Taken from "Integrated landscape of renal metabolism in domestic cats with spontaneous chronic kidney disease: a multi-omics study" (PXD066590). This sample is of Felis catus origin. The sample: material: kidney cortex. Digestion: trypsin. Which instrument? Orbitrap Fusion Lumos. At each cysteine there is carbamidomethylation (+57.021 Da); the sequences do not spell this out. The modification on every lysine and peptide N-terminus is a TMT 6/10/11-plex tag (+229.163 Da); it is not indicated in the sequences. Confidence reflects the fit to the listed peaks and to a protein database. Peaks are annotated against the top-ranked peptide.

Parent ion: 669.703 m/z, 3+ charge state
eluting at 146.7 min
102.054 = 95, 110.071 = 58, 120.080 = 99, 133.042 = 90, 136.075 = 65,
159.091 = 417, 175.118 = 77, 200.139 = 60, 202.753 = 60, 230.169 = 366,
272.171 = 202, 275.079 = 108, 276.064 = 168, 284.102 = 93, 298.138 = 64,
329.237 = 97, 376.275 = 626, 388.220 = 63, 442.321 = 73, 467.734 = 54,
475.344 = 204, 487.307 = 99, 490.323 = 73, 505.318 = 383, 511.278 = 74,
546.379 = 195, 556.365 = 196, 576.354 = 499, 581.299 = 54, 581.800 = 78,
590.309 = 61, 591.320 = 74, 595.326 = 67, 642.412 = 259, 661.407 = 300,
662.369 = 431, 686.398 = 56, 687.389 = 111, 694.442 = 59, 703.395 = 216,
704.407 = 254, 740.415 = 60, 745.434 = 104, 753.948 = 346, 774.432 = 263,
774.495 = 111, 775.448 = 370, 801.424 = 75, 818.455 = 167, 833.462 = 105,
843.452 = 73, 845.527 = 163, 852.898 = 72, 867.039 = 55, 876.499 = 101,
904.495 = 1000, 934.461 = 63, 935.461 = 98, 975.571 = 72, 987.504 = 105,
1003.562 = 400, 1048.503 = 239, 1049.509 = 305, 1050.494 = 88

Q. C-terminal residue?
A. Lysine, symbol K.

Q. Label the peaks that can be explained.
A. 102.054 -> immonium E; 120.080 -> immonium F; 159.091 -> immonium W; 230.169 -> whole tag; 376.275 -> y1; 487.307 -> y2-18; 490.323 -> b2; 505.318 -> y2; 576.354 -> y3; 662.369 -> b4; 686.398 -> y4-18; 687.389 -> y4-17; 704.407 -> y4; 775.448 -> b5; 801.424 -> y5-17; 818.455 -> y5; 876.499 -> a6; 904.495 -> b6; 975.571 -> a7; 987.504 -> y6-17; 1003.562 -> b7

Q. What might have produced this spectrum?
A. FLGDIEVWNQAEK 99%

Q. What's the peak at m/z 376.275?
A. It is y1 at m/z 376.275: the last residue (K), charge 1+.

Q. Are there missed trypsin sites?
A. It has none.

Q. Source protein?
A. threonine--tRNA ligase (TARS1, A0ABI7Z6J8), residues 505 to 517.

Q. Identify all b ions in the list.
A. b2, b4, b5, b6 and b7.